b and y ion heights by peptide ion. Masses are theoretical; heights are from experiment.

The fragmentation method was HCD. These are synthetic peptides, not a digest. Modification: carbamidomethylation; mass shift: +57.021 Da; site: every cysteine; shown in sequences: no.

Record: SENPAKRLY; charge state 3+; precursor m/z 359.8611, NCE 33
1. 374.229 (100) "y6(2+)"
2. 650.398 (86) "y5"
3. 747.451 (72) "y6"
4. 579.361 (68) "y4"
5. 451.266 (25) "y3"
6. 217.082 (15) "b2"
7. 182.081 (13) "y1"
8. 431.251 (8) "y7(2+)"
9. 325.703 (5) "y5(2+)"
10. 331.125 (4) "b3"
11. 295.165 (3) "y2"
12. 495.772 (2) "y8(2+)"
13. 861.494 (1) "y7"

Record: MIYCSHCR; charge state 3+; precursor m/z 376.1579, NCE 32
1. 559.241 (100) "y4"
2. 719.271 (96) "y5"
3. 472.209 (31) "y3"
4. 335.150 (29) "y2"
5. 360.139 (29) "y5(2+)"
6. 882.335 (23) "y6"
7. 441.671 (21) "y6(2+)"
8. 175.119 (20) "y1"
9. 236.608 (12) "y3(2+)"
10. 280.124 (8) "y4(2+)"
11. 245.132 (3) "b2"

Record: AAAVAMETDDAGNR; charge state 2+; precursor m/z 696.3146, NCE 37
1. 214.119 (100) "b3"
2. 1079.442 (75) "y10"
3. 417.220 (69) "y4"
4. 143.081 (55) "b2"
5. 1008.405 (49) "y9"
6. 748.322 (38) "y7"
7. 877.365 (38) "y8"
8. 532.247 (32) "y5"
9. 313.187 (23) "b4"
10. 175.119 (17) "y1"
11. 647.274 (11) "y6"
12. 1178.511 (8) "y11"
13. 346.183 (6) "y3"
14. 384.224 (6) "b5"
15. 289.162 (2) "y2"
16. 1249.548 (2) "y12"

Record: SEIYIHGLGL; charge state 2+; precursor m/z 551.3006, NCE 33
1. 217.082 (100) "b2"
2. 496.288 (58) "y5"
3. 772.435 (34) "y7"
4. 885.519 (24) "y8"
5. 189.123 (21) "y2"
6. 609.372 (21) "y6"
7. 330.166 (15) "b3"
8. 132.102 (14) "y1"
9. 800.394 (6) "b7"
10. 493.229 (4) "b4"
11. 970.499 (3) "b9"
12. 359.229 (2) "y4"
13. 743.372 (2) "b6"
14. 913.478 (2) "b8"
15. 606.313 (1) "b5"

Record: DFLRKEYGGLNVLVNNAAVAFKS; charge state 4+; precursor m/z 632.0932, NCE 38
1. 647.333 (100) "b11(2+)"
2. 696.867 (87) "b12(2+)"
3. 234.145 (58) "y2"
4. 452.250 (55) "y4"
5. 753.409 (45) "b13(2+)"
6. 622.356 (44) "y6"
7. 551.319 (37) "y5"
8. 381.213 (33) "y3"
9. 263.103 (22) "b2"
10. 590.311 (21) "b10(2+)"
11. 789.425 (17) "b6"
12. 532.288 (16) "b4"
13. 859.965 (14) "b15(2+)"
14. 921.479 (14) "y9"
15. 693.393 (13) "y7"
16. 802.943 (12) "b14(2+)"
17. 952.489 (11) "b7"
18. 807.436 (10) "y8"
19. 106.050 (9) "y1"
20. 660.383 (8) "b5"
21. 916.986 (8) "b16(2+)"
22. 533.769 (7) "b9(2+)"
23. 635.339 (7) "b17(3+)"
24. 1020.547 (7) "y10"
25. 1179.616 (7) "b10"
26. 1293.659 (6) "b11"
27. 611.660 (5) "b16(3+)"
28. 1066.532 (5) "b9"
29. 476.748 (4) "b7(2+)"
30. 505.259 (4) "b8(2+)"
31. 673.875 (4) "y13(2+)"
32. 1009.510 (4) "b8"
33. 395.216 (3) "b6(2+)"
34. 573.646 (3) "b15(3+)"

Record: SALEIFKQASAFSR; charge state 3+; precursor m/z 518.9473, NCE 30
1. 642.341 (100) "y11(2+)"
2. 698.883 (97) "y12(2+)"
3. 577.819 (76) "y10(2+)"
4. 766.384 (64) "y7"
5. 567.289 (63) "y5"
6. 638.326 (52) "y6"
7. 521.277 (49) "y9(2+)"
8. 159.076 (48) "b2"
9. 447.743 (38) "y8(2+)"
10. 409.219 (32) "y3"
11. 480.257 (32) "y4"
12. 272.160 (23) "b3"
13. 894.479 (22) "y8"
14. 401.203 (21) "b4"
15. 1041.548 (12) "y9"
16. 262.151 (9) "y2"
17. 734.401 (9) "y13(2+)"
18. 514.287 (6) "b5"
19. 690.862 (6) "b13(2+)"
20. 175.119 (5) "y1"
21. 917.509 (5) "b8"
22. 1154.632 (5) "y10"
23. 661.356 (4) "b6"
24. 789.451 (4) "b7"
25. 459.258 (2) "b8(2+)"